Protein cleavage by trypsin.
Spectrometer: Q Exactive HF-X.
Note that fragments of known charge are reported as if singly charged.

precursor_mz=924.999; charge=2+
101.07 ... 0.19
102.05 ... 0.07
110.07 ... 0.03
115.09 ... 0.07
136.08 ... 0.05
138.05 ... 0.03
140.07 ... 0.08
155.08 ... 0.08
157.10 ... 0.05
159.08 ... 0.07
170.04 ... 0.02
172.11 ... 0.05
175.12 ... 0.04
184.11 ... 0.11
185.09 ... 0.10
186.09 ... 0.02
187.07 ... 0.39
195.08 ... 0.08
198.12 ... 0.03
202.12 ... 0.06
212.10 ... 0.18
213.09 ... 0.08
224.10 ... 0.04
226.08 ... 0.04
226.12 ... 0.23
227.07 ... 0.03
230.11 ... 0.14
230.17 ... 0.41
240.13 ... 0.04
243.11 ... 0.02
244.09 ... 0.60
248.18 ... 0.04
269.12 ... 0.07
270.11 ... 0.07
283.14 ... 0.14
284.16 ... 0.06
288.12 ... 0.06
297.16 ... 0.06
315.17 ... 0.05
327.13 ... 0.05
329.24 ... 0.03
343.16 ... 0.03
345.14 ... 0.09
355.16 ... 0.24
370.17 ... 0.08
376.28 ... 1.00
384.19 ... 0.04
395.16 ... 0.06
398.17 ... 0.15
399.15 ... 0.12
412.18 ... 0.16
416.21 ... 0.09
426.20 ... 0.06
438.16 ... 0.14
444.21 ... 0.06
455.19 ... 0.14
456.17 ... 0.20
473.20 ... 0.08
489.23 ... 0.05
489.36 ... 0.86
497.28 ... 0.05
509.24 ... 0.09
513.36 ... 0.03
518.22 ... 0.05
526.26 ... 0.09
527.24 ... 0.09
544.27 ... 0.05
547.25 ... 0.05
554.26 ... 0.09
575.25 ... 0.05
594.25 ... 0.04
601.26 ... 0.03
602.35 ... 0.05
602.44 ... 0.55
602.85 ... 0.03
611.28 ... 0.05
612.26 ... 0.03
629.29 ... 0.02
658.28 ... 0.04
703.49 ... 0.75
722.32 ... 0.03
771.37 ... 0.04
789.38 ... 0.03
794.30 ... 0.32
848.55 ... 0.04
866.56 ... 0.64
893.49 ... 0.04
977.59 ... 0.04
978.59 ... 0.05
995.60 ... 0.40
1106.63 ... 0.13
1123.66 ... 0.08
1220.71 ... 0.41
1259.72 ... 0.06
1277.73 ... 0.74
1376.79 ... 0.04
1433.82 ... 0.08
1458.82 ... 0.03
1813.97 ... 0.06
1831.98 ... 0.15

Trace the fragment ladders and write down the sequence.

With a charge of 2+, the precursor at m/z 924.999 amounts to 1847.983 Da as a neutral molecule.

y series from the C-terminal end, starting value H2O + H+ (19.018):
y1 376.28: +357.26 = K(+229.16)
y2 489.36: +113.08 = L/I
y3 602.44: +113.08 = L/I
y4 703.49: +101.05 = T
y5 866.56: +163.07 = Y
y6 995.60: +129.04 = E
y7 1123.66: +128.06 = Q
y8 1220.71: +97.05 = P
y9 1277.73: +57.02 = G
y10 1376.79: +99.06 = V
y11 1433.82: +57.03 = G
End of the y ladder to MH+: 415.17 = a stretch of undetermined residues

b ions read from the N-terminal end; the starting point is a proton (1.007):
b2 230.11: +229.10 = maybe Q + T; order not shown
b? 473.20: +243.09 = maybe D + Q, or E + N, or G + W; order not shown
b? 629.29: +156.09 = maybe R, or G + V; order not shown

From b 230.11, y 1433.82 and the neutral mass: 186.07 = maybe W, or A + D, or E + G; order not shown

What the steps support is {229.10}{186.07}GVGPQEYTLLK[+229.1629]; they leave the rest open. Leu and Ile weigh the same, so both are written L.

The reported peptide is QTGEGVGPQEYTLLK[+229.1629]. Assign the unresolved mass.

229.10 = QT (calculated 229.106)
186.07 = GE (calculated 186.064)
The peptide's calculated mass is 1847.983 Da.

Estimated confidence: 0.99
Annotated peaks: 101.07 is a(1), 102.05 is immonium E, 136.08 is immonium Y, 155.08 is internal GP, 157.10 is internal GV, 159.08 is internal TG, 187.07 is internal GE, 198.12 is internal PQ-CO, 202.12 is a(2), 212.10 is b(2)-H2O, 213.09 is b(2)-NH3, 226.08 is internal GEG-H2O, 226.12 is internal PQ, 230.11 is b(2), 230.17 is whole tag, 244.09 is internal GEG, 269.12 is b(3)-H2O, 270.11 is b(3)-NH3, 283.14 is internal GPQ, 288.12 is internal TGE, 343.16 is internal GEGV, 345.14 is internal TGEG, 355.16 is internal PQE, 376.28 is y(1), 398.17 is b(4)-H2O, 399.15 is b(4)-NH3, 412.18 is internal GPQE, 455.19 is b(5)-H2O, 456.17 is b(5)-NH3, 473.20 is b(5), 489.36 is y(2), 518.22 is internal PQEY, 554.26 is b(6)-H2O, 602.44 is y(3), 611.28 is b(7)-H2O, 612.26 is b(7)-NH3, 629.29 is b(7), 703.49 is y(4), 848.55 is y(5)-H2O, 866.56 is y(5), 977.59 is y(6)-H2O, 978.59 is y(6)-H2O M+1, 995.60 is y(6), 1106.63 is y(7)-NH3, 1123.66 is y(7), 1220.71 is y(8), 1259.72 is y(9)-H2O, 1277.73 is y(9), 1376.79 is y(10), 1433.82 is y(11)